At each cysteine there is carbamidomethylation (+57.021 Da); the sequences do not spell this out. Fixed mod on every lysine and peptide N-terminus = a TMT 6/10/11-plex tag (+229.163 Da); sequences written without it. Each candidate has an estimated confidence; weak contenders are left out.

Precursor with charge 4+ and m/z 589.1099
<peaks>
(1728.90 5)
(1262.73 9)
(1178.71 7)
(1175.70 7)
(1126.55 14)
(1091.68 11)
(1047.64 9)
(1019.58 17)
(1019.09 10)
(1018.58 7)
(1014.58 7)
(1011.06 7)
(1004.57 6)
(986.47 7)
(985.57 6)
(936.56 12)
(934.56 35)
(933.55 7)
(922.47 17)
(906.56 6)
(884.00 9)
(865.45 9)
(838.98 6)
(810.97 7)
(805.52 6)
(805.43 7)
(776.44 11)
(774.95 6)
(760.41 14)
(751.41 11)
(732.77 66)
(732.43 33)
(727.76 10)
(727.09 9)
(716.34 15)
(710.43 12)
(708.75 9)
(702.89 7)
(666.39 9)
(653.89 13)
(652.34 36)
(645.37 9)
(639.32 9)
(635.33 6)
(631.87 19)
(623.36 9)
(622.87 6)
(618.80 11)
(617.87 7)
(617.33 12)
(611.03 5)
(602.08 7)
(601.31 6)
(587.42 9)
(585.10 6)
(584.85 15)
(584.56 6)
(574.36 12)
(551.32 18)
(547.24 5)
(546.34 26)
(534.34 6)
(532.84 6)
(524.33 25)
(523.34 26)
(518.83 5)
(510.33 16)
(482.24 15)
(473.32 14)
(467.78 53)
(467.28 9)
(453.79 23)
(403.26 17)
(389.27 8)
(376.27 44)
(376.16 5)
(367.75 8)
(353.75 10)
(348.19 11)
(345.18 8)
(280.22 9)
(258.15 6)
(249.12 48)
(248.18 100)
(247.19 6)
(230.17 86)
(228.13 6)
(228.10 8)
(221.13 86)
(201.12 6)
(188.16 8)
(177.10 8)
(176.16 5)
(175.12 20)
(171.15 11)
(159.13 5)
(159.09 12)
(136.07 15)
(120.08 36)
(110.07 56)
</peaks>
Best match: KFAELQSPNKFK, probability 0.99
Chemical formula: C99[13C]16H185N21[15N]4O26; Intensity explained: 34%; Neutral mass: 2352.410 Da; Residues the ladder does not order: P8-K10
Fragment annotation:
* 120.08 = immonium F
* 230.17 = tag ion
* 367.75 = b2++
* 376.27 = y1
* 403.26 = b3++
* 467.78 = b4++
* 523.34 = y2
* 524.33 = b5++
* 546.34 = y5++
* 584.85 = prec-NH3++++
* 585.10 = prec-NH3++++ isotope
* 587.42 = b1
* 611.03 = b10+++
* 622.87 = b7-H2O++
* 623.36 = b7-H2O++ isotope
* 631.87 = b7++
* 645.37 = y7-NH3++
* 653.89 = y7++
* 710.43 = y8++
* 774.95 = y9++
* 805.52 = b3
* 884.00 = y11++
* 934.56 = b4
* 1047.64 = b5
* 1091.68 = y5
* 1175.70 = b6
* 1178.71 = y6
* 1262.73 = b7

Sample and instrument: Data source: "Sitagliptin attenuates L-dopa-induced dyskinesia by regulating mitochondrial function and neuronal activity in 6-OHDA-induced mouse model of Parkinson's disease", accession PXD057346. Sample: Mus musculus. Sample conditions: run type: fraction series; material: striatum; mixed conditions: vehicle + L-dopa and sitagliptin + L-dopa; fraction: fraction 07. Protease: trypsin. Fragment spectra were generated by HCD and measured on Orbitrap Exploris 240.